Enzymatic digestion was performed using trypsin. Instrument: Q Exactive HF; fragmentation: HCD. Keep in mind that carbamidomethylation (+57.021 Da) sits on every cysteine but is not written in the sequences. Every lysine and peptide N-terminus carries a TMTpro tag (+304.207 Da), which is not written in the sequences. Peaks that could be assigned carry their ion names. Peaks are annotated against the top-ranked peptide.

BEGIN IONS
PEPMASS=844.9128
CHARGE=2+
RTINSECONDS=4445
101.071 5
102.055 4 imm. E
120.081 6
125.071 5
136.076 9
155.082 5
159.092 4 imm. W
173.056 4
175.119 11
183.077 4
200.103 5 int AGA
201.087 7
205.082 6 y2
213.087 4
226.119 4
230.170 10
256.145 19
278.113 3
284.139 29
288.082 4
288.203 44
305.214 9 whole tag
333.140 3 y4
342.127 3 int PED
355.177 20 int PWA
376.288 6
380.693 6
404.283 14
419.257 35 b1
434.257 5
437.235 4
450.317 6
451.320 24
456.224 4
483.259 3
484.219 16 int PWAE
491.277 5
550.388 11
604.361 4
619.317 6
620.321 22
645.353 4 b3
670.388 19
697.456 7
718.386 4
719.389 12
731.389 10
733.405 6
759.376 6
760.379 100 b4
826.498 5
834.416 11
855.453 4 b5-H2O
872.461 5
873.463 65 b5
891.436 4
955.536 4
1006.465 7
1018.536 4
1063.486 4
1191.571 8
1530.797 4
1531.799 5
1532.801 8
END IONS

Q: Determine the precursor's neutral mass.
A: The m/z less the proton mass (1.00728), all multiplied by 2, is 1687.811 Da.

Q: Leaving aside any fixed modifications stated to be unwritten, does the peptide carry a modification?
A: No reportable modification.

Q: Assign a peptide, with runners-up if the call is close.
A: NPEDIPWAEAGAD
Chance of being right: 99%
Lower-ranked matches: nothing close

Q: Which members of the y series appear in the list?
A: y2 and y4.

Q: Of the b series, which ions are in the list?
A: b1, b3, b4 and b5.

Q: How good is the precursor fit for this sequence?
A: Theoretical m/z = 844.9080, thus error = +5.7 ppm.

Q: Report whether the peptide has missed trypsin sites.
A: No missed cleavages.